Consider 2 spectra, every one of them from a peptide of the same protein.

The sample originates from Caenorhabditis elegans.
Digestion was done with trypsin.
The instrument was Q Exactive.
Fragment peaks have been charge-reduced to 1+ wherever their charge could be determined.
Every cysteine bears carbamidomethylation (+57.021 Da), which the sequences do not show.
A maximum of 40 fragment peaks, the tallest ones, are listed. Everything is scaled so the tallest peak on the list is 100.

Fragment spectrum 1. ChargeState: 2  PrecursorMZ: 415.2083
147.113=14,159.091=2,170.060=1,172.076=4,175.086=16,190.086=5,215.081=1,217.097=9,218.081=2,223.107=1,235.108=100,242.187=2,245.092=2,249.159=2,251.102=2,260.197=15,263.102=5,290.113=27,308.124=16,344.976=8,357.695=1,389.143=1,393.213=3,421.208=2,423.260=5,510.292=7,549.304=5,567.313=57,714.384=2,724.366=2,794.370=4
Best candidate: DFGSYLK - 99%
Peak annotations:
m/z 235.11: a2
m/z 567.31: y5
m/z 290.11: internal GSY-H2O
m/z 308.12: internal GSY
m/z 260.20: y2
m/z 147.11: y1
m/z 510.29: y4
m/z 549.30: y5-H2O
m/z 423.26: y3
m/z 263.10: b2
m/z 421.21: internal GSYL
m/z 242.19: y2-H2O
m/z 251.10: internal SY
m/z 245.09: b2-H2O
m/z 714.38: y6
m/z 357.70: y6^2
m/z 389.14: b4-H2O
m/z 223.11: internal SY-CO

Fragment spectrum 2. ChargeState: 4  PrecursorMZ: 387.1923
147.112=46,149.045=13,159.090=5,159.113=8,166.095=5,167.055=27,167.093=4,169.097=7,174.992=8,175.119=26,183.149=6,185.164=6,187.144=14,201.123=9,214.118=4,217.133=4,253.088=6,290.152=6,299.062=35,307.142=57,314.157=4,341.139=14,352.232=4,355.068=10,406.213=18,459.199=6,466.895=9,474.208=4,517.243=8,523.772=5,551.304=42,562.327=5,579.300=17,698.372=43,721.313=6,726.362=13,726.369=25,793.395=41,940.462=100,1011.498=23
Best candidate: FGDRIHVDAEVCK - 99%
Peak annotations:
m/z 940.46: b8
m/z 307.14: y2
m/z 147.11: y1
m/z 698.37: a6
m/z 726.37: b6
m/z 1011.50: b9
m/z 406.21: y3
m/z 466.90: y12^3
m/z 517.24: y4-H2O
m/z 459.20: b4-NH3
m/z 721.31: y6
m/z 314.16: b8^3

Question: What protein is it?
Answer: DNA repair protein brc-2 (brc-2, G5EG86).

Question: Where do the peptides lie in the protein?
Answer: FGDRIHVDAEVCK (184-196), DFGSYLK (373-379).

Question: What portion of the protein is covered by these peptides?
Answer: 20 of its 394 residues (5%).